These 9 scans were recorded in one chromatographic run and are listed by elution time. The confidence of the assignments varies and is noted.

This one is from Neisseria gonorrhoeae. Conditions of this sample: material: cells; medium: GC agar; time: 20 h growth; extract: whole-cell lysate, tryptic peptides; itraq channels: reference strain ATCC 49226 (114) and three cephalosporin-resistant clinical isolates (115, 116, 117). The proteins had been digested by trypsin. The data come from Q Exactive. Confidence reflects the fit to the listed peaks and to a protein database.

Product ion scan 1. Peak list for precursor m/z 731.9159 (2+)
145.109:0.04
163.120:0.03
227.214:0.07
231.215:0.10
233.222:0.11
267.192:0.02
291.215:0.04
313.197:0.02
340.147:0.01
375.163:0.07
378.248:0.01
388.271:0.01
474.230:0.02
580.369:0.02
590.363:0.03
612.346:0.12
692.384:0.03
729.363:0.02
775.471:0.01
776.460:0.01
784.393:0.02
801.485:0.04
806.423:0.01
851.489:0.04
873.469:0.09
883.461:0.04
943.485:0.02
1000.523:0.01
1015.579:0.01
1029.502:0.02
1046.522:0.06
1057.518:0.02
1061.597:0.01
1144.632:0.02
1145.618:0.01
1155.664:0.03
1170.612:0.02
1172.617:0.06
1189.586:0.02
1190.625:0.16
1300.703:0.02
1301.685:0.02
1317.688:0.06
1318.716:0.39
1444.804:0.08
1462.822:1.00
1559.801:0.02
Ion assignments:
y1	291.215
y4	590.363
y6	784.393
y7	883.461
y8	1155.664
b2	580.369
b5	873.469
b8	1172.617
parent	1462.822
cleaved tag	145.109
Candidate peptides:
#1 (+144.10)-YK(+144.10)VGDGIEK(+144.10) with a sodium ion in place of a proton (+21.982 Da); the site is not settled | 0.40
Precursor neutral mass: 1461.817 Da

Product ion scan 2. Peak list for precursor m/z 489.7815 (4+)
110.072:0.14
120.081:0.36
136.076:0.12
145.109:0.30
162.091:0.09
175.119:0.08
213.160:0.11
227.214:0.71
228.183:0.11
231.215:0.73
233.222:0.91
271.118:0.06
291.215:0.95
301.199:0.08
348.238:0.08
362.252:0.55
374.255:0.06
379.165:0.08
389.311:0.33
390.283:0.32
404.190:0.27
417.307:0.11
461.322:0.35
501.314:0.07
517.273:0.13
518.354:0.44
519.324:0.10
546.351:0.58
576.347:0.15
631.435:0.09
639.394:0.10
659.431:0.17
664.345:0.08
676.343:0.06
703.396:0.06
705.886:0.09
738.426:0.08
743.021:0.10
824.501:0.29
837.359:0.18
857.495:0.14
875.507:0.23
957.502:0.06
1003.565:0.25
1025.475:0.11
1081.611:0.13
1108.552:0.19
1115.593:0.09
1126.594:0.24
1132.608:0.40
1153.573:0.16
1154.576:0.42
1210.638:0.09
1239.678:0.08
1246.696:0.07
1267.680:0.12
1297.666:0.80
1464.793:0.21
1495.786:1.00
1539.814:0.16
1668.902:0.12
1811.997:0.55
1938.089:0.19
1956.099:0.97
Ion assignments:
y1	291.215
y2	362.252
y3	461.322
y4	576.347
y8	1081.611
y9	1210.638
y10	1297.666
y11++	705.886
y12	1539.814
b1	417.307
b2	546.351
b3	659.431
b5	875.507
b6	1003.565
b7	1154.576
b8	1267.680
b10	1495.786
b5-H2O	857.495
a1	389.311
a2	518.354
a3	631.435
a7	1126.594
a8	1239.678
parent	1956.099
cleaved tag	145.109
Candidate peptides:
#1 (+144.10)-K(+144.10)EISEQELLDVAK(+144.10) with a sodium ion in place of a proton (+21.982 Da); the site is not settled | 0.90
Source protein: 5-methyltetrahydropteroyltriglutamate--homocysteine methyltransferase (metE, Q5F863)
Organism: Neisseria gonorrhoeae
Precursor neutral mass: 1955.097 Da

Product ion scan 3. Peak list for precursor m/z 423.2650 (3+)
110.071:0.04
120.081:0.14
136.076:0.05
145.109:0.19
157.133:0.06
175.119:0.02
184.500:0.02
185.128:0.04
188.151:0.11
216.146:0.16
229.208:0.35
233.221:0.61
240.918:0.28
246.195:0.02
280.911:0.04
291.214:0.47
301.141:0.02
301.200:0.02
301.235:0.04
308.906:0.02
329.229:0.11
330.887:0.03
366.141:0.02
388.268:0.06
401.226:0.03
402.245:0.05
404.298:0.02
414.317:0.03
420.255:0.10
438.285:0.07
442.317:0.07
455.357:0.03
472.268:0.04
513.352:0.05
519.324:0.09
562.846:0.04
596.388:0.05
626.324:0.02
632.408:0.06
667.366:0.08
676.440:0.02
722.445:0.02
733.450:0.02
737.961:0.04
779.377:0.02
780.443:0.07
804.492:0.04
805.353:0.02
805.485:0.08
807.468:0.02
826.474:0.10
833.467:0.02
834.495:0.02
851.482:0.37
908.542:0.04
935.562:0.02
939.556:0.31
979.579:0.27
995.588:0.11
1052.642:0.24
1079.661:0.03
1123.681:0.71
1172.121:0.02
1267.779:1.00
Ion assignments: none
Candidate peptides: not identified
Precursor neutral mass: 1266.773 Da

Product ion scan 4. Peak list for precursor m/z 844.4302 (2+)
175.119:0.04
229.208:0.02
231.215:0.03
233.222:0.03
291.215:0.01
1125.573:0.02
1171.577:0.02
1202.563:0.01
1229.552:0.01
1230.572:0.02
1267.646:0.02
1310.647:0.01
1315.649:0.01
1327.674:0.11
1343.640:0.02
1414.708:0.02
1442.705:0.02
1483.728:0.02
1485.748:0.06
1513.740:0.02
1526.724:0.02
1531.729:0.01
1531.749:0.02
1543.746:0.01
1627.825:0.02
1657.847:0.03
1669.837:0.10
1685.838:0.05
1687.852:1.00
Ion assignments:
y1	175.119
b11	1343.640
b12	1442.705
b13	1513.740
a11	1315.649
a12	1414.708
a13	1485.748
parent	1687.852
Candidate peptides:
#1 (+144.10)-SEPYSWSGAVLVAR and a sodium ion in place of a proton (+21.982 Da), position not fixed by the fragments | 0.40
Precursor neutral mass: 1686.846 Da

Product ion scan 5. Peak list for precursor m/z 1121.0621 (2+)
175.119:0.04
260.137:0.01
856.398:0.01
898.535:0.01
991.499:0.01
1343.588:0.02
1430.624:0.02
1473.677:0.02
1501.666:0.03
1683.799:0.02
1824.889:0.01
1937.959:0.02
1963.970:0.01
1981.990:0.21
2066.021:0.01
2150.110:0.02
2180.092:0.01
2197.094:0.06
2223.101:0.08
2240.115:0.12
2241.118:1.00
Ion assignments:
y1	175.119
y8	898.535
y18	1981.990
y18++	991.499
b1	260.137
b11	1343.588
b12	1430.624
b13	1501.666
b16	1824.889
b17	1937.959
y18-H2O	1963.970
parent	2241.118
Candidate peptides:
#1 (+144.10)-DVTTGETLC(+57.02)AESAPIILER and a sodium ion in place of a proton (+21.982 Da), position not fixed by the fragments | 0.40
Precursor neutral mass: 2240.110 Da

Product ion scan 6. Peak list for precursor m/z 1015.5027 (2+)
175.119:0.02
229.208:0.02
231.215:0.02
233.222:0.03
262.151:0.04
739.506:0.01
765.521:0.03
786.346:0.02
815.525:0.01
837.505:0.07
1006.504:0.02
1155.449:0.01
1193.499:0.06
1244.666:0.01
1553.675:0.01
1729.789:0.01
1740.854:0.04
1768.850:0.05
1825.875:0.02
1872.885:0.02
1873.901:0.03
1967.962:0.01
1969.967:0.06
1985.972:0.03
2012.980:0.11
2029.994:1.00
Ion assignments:
y1	175.119
y2	262.151
y6	786.346
y9	1193.499
b5	837.505
b8	1244.666
b12	1768.850
a12	1740.854
parent-H2O++	1006.504
parent	2029.994
Candidate peptides:
#1 (+144.10)-K(+144.10)LVADMFETMYESR + a sodium ion in place of a proton (+21.982 Da) (site open) | 0.40
Precursor neutral mass: 2028.991 Da

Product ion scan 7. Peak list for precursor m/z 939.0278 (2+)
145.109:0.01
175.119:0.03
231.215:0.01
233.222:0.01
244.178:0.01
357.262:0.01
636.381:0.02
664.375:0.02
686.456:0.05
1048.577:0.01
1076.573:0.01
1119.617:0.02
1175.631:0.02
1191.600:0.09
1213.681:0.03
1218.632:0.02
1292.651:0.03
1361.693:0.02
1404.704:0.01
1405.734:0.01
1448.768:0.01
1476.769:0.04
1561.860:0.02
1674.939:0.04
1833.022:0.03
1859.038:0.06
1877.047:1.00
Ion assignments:
y1	175.119
y6	686.456
y11	1213.681
b1	244.178
b2	357.262
b5	664.375
b9	1076.573
b10	1191.600
b11	1292.651
b12	1405.734
b13	1476.769
y13-NH3	1404.704
a5	636.381
a9	1048.577
a13	1448.768
parent	1877.047
cleaved tag	145.109
Candidate peptides:
#1 (+144.10)-VLVGEPSVEDTIAILR + a sodium ion in place of a proton (+21.982 Da) (site open) | 0.90
Precursor neutral mass: 1876.041 Da

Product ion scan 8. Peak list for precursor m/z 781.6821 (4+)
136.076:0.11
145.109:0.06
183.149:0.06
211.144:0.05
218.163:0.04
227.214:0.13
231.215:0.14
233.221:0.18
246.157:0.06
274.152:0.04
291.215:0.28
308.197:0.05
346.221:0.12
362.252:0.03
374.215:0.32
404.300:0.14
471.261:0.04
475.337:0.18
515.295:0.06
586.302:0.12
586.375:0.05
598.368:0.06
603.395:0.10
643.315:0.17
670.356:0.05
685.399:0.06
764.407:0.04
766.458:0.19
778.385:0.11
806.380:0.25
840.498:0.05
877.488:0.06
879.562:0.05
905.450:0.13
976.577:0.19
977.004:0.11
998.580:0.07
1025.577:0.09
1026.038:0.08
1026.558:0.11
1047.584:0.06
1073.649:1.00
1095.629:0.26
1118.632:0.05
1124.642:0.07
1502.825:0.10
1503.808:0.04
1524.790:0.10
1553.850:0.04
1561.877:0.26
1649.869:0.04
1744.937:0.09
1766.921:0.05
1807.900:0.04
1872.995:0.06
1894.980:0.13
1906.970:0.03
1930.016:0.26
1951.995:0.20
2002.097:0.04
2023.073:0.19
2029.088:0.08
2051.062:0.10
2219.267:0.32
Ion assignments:
y1	291.215
y2	404.300
y3	475.337
y4	603.395
y5	766.458
y8	1073.649
y17	2219.267
b1	246.157
b3	374.215
b5	586.302
b6	643.315
b7	806.380
b8	905.450
b14	1766.921
b15	1894.980
b16	1951.995
b17	2051.062
b17++	1026.038
a1	218.163
a3	346.221
a7	778.385
a17	2023.073
internal-PL-CO	183.149
internal-PL	211.144
internal-PPL	308.197
internal-PPLY	471.261
internal-PLK(+144.10)D	598.368
internal-PPLYQA	670.356
Imm-Y	136.076
cleaved tag	145.109
Candidate peptides:
#1 (+144.10)-TGAPDGYVPLK(+144.10)DLEQGVPPLYQAIK(+144.10) and a sodium ion in place of a proton (+21.982 Da), position not fixed by the fragments | 0.90
Source protein: peptidylprolyl isomerase (cbf2, A0A1D3HIX3)
Organism: Neisseria gonorrhoeae
Precursor neutral mass: 3122.699 Da

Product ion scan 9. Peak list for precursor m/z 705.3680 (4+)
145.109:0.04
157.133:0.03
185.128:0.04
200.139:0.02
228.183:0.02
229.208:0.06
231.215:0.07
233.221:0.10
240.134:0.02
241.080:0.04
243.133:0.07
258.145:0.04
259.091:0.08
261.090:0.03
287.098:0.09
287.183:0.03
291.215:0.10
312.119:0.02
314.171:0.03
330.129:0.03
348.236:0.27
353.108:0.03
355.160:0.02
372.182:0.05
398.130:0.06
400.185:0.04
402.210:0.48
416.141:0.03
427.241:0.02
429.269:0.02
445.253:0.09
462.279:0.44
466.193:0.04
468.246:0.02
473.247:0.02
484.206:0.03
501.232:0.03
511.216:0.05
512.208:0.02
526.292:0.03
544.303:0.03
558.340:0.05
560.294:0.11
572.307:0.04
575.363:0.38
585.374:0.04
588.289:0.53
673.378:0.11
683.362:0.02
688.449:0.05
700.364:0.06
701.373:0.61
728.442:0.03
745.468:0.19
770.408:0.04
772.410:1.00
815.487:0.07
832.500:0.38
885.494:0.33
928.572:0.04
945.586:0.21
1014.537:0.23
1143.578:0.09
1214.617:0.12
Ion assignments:
y1	291.215
y2	348.236
y3	462.279
y4	575.363
y5	688.449
y6	745.468
y7	832.500
y8	945.586
b2	287.183
b3	402.210
b4	588.289
b5	701.373
b6	772.410
b7	885.494
b8	1014.537
b9	1143.578
b10	1214.617
y3-NH3	445.253
y4-NH3	558.340
y6-NH3	728.442
b5-H2O	683.362
a4	560.294
a5	673.378
internal-IA-CO	157.133
internal-IA	185.128
internal-LSG-H2O	240.134
internal-EE-H2O	241.080
internal-LE	243.133
internal-LSG	258.145
internal-EE	259.091
internal-ME	261.090
internal-N(+0.98)GN	287.098
internal-EEA-H2O	312.119
internal-ALE	314.171
internal-EEA	330.129
internal-N(+0.98)GNI	400.185
internal-EN(+0.98)GN	416.141
cleaved tag	145.109
Candidate peptides:
#1 (+144.10)-AADWIALEEAMEN(+0.98)GNILSGIINGK(+144.10) | 0.75
#2 (+144.10)-AADWIALEEAMENGN(+0.98)ILSGIINGK(+144.10) | 0.10
Precursor neutral mass: 2817.443 Da